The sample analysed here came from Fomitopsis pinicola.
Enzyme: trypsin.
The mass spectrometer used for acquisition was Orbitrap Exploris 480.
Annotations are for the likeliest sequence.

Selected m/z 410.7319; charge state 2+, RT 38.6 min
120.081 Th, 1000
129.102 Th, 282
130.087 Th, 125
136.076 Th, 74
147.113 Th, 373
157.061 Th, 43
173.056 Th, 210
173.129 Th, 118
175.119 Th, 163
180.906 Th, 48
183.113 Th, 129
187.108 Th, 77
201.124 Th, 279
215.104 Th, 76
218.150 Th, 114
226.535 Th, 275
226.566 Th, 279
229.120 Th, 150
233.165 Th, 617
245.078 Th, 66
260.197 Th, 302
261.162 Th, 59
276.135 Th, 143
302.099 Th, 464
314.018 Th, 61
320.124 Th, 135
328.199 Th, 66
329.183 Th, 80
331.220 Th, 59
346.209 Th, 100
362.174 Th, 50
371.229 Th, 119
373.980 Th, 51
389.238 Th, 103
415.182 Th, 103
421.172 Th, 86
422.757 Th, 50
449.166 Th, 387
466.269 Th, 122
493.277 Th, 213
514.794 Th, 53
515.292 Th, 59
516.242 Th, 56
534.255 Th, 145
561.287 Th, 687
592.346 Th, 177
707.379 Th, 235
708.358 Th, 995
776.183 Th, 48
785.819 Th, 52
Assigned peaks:
147.113 y1 +K
218.150 y2 +A
346.209 y3 +Q
493.277 y4 +F
592.346 y5 +V
707.379 y6 +D
229.120 b2 +LD
129.102 y1-H2O
130.087 y1-NH3
328.199 y3-H2O
329.183 y3-NH3
201.124 a2
362.174 int. DVF
120.081 F immonium
Peptide call: LDVFQAK
Probability correct: 0.99
Elemental formula: C38H61N9O11; Calculated mass: 819.4491 Da; Mass error: +0.2 ppm; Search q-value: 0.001; Order not shown by the fragments: none